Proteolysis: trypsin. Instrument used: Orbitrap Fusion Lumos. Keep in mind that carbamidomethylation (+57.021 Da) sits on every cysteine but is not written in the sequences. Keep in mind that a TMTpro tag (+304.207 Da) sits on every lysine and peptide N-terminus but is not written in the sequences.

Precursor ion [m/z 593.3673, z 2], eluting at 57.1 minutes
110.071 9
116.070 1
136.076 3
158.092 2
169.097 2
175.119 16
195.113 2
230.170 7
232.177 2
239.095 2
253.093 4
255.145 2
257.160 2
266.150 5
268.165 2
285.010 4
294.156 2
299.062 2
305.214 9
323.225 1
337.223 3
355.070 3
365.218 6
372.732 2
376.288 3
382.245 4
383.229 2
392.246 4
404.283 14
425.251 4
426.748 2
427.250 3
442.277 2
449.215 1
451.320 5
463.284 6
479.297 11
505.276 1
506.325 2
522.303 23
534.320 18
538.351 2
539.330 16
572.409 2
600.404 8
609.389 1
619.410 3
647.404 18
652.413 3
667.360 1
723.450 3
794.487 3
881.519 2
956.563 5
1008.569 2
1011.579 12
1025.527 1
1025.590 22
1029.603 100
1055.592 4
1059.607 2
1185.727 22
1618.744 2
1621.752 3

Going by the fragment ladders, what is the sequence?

A precursor at m/z 593.3673 with charge 2+ means a neutral mass of 1184.720 Da.

The y ladder begins at 19.018 (water plus a proton) and is read from the C-terminus:
y1 175.119: +156.101 = R
y(n) 442.277: +267.158 = a stretch of undetermined residues
y(n) 539.330: +97.053 = P
y(n) 652.413: +113.083 = L/I
y(n) 723.450: +71.037 = A
y(n) 794.487: +71.037 = A
End of the y ladder to MH+: 391.24 = S with the terminal +304.21

Reading the b ions from the N-terminus, with a proton (1.007) as the start:
b1 392.246: +391.239 = S with the terminal +304.21
b2 463.284: +71.038 = A
b3 534.320: +71.036 = A
b4 647.404: +113.084 = L/I

These singly charged ions give only part of the sequence: SAALP[267.158]R. L is written for L/I.

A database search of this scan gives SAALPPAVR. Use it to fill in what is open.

The gap of 267.158 is PAV, calculated 267.158.
The peptide's calculated mass is 1184.720 Da.

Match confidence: almost certain, 99%
Assignments:
ion	m/z
y1	175.12
y4	442.28
y5	539.33
y6	652.41
y7	723.45
y8	794.49
b1	392.25
b2	463.28
b3	534.32
b4	647.40
y1-NH3	158.09
y2-NH3	257.16
y4-NH3	425.25
y5-NH3	522.30
a3	506.33
a4	619.41
prec	1185.73
int. PPA	266.15
int. PAV	268.17
int. PPAV	365.22
whole tag	305.21